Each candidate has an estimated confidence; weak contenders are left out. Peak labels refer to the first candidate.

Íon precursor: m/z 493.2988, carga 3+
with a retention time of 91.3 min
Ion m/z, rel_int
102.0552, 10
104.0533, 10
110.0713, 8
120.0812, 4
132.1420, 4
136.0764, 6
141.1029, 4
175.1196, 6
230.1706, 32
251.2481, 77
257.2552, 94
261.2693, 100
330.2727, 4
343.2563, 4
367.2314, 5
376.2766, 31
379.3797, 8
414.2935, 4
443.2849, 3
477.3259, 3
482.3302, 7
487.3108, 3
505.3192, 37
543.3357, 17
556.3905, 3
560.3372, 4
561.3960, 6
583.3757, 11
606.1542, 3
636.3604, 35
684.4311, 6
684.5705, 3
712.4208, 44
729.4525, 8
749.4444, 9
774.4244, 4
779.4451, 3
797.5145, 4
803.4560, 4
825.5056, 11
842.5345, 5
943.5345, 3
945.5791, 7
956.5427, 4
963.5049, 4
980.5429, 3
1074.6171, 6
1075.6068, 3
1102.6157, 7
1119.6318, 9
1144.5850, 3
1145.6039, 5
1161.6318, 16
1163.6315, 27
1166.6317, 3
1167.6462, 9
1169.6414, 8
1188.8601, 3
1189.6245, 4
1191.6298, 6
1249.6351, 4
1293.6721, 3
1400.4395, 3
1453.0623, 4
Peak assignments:
376.2766,y1 +K(+229.16)
505.3192,y2 +E
636.3604,y3 +M
749.4444,y4 +L
343.2563,b1 +(+229.16)-L
729.4525,b4 +RTE
842.5345,b5 +L
1102.6157,b7 +ME
487.3108,y2-H2O
482.3302,b2-NH3
583.3757,b3-NH3
712.4208,b4-NH3
825.5056,b5-NH3
956.5427,b6-NH3
1074.6171,a7
102.0552,E immonium
104.0533,M immonium
230.1706,tag ion
Match: (+229.16)-LRTELMEK(+229.16) (0.99)
Theoretical neutral mass: 1476.8740 Da; Share of listed intensity explained: 35%; Backbone bonds with an ion: 5 of 7; Source protein: S-adenosylmethionine synthase (MGAL_10B001377, A0A8B6BFG4); Residues: 234-241

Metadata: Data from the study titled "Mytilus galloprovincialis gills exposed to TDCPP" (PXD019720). Sample source (organism): Mytilus galloprovincialis. Experimental condition: run type: fraction series; material: gills; mixed conditions: control, solvent control (acetone) and TDCPP 10 µg/L at 7 and 28 days; extract: high pH reversed-phase peptide fraction; fraction: fraction 5. Digestion enzyme: trypsin. The experiment used LTQ Orbitrap Elite as its mass spectrometer.